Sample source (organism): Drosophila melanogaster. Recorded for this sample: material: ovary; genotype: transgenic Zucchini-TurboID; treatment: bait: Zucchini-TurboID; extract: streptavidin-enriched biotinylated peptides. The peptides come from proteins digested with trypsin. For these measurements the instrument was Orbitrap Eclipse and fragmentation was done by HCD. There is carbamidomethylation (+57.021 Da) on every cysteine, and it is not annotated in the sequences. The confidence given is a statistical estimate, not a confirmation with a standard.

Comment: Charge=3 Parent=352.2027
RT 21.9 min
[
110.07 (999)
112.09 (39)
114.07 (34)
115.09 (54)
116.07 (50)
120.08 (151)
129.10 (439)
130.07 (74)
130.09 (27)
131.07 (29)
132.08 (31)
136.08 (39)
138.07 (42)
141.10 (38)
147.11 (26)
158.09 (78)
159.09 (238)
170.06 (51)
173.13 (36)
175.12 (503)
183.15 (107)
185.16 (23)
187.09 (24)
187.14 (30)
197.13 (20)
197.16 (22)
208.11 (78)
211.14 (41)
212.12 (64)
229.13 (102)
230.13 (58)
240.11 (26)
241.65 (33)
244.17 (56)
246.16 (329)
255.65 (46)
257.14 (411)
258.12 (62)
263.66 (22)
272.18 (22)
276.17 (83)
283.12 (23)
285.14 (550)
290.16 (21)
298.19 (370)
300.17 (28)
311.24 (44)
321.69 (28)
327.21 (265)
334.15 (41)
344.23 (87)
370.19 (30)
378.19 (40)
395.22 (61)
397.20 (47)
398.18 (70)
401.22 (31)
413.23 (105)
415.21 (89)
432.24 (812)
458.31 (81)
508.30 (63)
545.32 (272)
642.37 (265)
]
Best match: HFKPLWAR (confident)
Calculated monoisotopic mass: 1053.5872 Da; Share of listed intensity explained: 69%; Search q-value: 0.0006; Organism: Drosophila melanogaster; Precursor neutral mass: 1053.586 Da; Peptide ends: one end was not made by the enzyme; Order not fixed by the main ion series: H1-F2
Ion assignments:
[
110.07 (999) imm. H
112.09 (39) imm. R-NH3
114.07 (34) ?
115.09 (54) ?
116.07 (50) ?
120.08 (151) imm. F
129.10 (439) ?
130.07 (74) ?
130.09 (27) ?
131.07 (29) ?
132.08 (31) ?
136.08 (39) ?
138.07 (42) ?
141.10 (38) ?
147.11 (26) ?
158.09 (78) y1-NH3
159.09 (238) imm. W
170.06 (51) ?
173.13 (36) ?
175.12 (503) y1
183.15 (107) internal PL-CO
185.16 (23) ?
187.09 (24) ?
187.14 (30) ?
197.13 (20) ?
197.16 (22) ?
208.11 (78) y3-NH3++
211.14 (41) internal PL
212.12 (64) ?
229.13 (102) y2-NH3
230.13 (58) internal WA-CO
240.11 (26) ?
241.65 (33) ?
244.17 (56) ?
246.16 (329) y2
255.65 (46) b4++
257.14 (411) a2
258.12 (62) internal WA
263.66 (22) ?
272.18 (22) internal LW-CO
276.17 (83) internal FK
283.12 (23) ?
285.14 (550) b2
290.16 (21) ?
298.19 (370) ?
300.17 (28) internal LW
311.24 (44) ?
321.69 (28) y5++
327.21 (265) ?
334.15 (41) ?
344.23 (87) ?
370.19 (30) ?
378.19 (40) ?
395.22 (61) b3-H2O
397.20 (47) ?
398.18 (70) ?
401.22 (31) ?
413.23 (105) b3
415.21 (89) y3-NH3
432.24 (812) y3
458.31 (81) ?
508.30 (63) ?
545.32 (272) y4
642.37 (265) y5
]